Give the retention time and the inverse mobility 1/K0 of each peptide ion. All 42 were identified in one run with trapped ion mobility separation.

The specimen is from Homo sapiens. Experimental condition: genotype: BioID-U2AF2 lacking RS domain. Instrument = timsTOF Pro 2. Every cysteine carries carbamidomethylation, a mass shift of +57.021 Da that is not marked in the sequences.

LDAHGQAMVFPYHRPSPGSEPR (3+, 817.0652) RT 48.2 min; 1/K0 = 0.975
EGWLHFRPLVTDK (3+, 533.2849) RT 65.8 min; 1/K0 = 0.808
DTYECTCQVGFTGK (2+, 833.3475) RT 50.7 min; 1/K0 = 1.065
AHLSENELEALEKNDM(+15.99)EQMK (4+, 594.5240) RT 56.2 min; 1/K0 = 0.867
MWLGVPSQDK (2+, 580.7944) RT 60.9 min; 1/K0 = 0.934
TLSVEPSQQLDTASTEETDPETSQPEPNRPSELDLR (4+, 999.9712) RT 68.8 min; 1/K0 = 1.086
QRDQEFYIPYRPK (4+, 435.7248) RT 51.6 min; 1/K0 = 0.803
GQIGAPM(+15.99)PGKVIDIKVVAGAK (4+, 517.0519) RT 61.1 min; 1/K0 = 0.869
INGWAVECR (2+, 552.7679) RT 47.4 min; 1/K0 = 0.889
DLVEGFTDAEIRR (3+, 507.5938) RT 64.8 min; 1/K0 = 0.824
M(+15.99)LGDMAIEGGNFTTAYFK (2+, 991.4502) RT 83.7 min; 1/K0 = 1.191
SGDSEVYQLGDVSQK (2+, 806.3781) RT 54.4 min; 1/K0 = 1.054
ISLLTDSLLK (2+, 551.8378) RT 80.0 min; 1/K0 = 0.903
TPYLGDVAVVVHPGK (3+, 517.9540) RT 65.6 min; 1/K0 = 0.857
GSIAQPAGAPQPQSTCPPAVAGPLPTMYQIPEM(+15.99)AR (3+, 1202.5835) RT 82.6 min; 1/K0 = 1.161
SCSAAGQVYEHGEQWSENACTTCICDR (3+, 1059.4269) RT 58.2 min; 1/K0 = 1.047
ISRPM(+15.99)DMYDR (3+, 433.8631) RT 32.9 min; 1/K0 = 0.765
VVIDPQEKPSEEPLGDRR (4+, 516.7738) RT 45.0 min; 1/K0 = 0.868
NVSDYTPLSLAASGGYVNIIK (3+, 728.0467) RT 92.3 min; 1/K0 = 1.030
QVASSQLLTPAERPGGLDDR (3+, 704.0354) RT 57.2 min; 1/K0 = 0.940
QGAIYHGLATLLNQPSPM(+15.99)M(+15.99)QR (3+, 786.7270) RT 70.4 min; 1/K0 = 0.946
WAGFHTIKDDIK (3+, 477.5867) RT 51.8 min; 1/K0 = 0.847
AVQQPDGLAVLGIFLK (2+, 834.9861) RT 102.1 min; 1/K0 = 1.087
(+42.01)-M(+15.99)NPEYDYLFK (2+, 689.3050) RT 79.9 min; 1/K0 = 0.998
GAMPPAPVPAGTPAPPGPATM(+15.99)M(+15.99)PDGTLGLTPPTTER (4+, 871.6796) RT 79.3 min; 1/K0 = 1.111
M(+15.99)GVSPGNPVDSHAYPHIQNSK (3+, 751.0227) RT 44.3 min; 1/K0 = 0.938
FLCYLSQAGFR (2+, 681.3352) RT 73.9 min; 1/K0 = 0.981
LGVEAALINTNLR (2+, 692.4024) RT 73.1 min; 1/K0 = 1.012
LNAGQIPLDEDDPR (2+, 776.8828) RT 58.9 min; 1/K0 = 1.060
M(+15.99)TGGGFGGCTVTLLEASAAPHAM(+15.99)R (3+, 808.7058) RT 69.2 min; 1/K0 = 1.050
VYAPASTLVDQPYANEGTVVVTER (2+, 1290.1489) RT 75.6 min; 1/K0 = 1.335
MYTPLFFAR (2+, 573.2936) RT 79.5 min; 1/K0 = 0.910
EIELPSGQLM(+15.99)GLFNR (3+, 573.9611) RT 86.2 min; 1/K0 = 0.901
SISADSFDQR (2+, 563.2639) RT 42.6 min; 1/K0 = 0.918
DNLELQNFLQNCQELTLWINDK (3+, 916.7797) RT 103.4 min; 1/K0 = 1.005
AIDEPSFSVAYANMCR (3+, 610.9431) RT 72.5 min; 1/K0 = 0.939
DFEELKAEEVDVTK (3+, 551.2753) RT 61.1 min; 1/K0 = 0.856
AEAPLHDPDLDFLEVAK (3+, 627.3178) RT 80.3 min; 1/K0 = 0.878
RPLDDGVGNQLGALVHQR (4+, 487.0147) RT 60.5 min; 1/K0 = 0.825
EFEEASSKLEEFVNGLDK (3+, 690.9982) RT 84.6 min; 1/K0 = 0.950
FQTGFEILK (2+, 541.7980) RT 69.5 min; 1/K0 = 0.891
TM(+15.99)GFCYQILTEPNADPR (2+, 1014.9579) RT 72.7 min; 1/K0 = 1.179